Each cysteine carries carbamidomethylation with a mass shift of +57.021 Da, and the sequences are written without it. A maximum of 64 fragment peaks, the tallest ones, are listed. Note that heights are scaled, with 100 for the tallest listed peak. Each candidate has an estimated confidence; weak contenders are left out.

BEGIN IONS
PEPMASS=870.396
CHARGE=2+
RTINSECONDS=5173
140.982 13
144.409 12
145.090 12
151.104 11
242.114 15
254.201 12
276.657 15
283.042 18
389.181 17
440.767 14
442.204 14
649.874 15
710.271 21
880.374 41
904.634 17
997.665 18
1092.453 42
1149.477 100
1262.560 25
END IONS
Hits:
- STAFAIGPDGLCCQSR [fairly high]
Modified residues: only the fixed ones
Theoretical neutral mass: 1738.7767 Da
Explained intensity: 61%
Backbone bonds with an ion: 5 of 15
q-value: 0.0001
Species: Sparus aurata
Observed mass: 1738.777 Da
Order not shown by the fragments: S1-A5, P8-D9, G10-L11, C12-R16
Fragment ions:
710.271 → y5
880.374 → y7 +GL
1092.453 → y9 +PD
1149.477 → y10 +G
1262.560 → y11 +I
242.114 → b3-H2O
389.181 → b4-H2O

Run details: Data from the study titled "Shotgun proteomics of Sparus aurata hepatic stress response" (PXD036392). Species sampled: Sparus aurata. Sample details: material: liver; trial: net handling; time: 45 days. Cleaved with trypsin. MS used: Q Exactive.